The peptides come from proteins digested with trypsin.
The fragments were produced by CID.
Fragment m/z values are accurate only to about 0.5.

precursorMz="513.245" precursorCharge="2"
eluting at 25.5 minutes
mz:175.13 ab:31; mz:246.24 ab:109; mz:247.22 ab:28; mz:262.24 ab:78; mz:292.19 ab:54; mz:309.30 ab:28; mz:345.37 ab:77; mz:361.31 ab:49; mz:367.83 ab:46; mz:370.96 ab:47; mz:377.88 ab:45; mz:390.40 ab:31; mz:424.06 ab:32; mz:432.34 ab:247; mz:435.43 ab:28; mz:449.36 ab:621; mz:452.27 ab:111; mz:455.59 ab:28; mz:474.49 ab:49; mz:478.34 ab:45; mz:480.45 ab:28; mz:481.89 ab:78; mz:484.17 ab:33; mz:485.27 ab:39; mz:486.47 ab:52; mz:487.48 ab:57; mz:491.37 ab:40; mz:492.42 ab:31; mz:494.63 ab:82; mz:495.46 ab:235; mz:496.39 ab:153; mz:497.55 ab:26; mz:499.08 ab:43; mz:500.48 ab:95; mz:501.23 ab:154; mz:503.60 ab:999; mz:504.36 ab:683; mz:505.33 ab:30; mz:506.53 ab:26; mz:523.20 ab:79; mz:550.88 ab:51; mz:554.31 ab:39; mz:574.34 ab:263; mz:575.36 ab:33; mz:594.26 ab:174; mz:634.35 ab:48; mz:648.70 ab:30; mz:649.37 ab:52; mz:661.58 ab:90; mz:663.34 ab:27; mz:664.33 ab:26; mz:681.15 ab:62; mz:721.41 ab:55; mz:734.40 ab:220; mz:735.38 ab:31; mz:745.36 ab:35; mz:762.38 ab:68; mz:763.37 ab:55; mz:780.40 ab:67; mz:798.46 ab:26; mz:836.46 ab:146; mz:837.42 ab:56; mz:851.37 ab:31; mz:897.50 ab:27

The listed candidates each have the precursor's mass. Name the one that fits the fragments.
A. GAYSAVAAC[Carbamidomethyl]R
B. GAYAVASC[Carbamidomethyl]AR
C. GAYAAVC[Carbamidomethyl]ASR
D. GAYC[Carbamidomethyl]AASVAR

D.

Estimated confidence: near certain, 99%
Assigned peaks:
175.13 y1+
246.24 y2+
292.19 b3+
345.37 y3+
432.34 y4+
449.36 y8++
452.27 b4+
523.20 b5+
574.34 y6+
575.36 y6+ isotope
594.26 b6+
663.34 b7-H2O+
734.40 y7+
735.38 y7+ isotope
762.38 b8-H2O+
780.40 b8+
851.37 b9+
897.50 y8+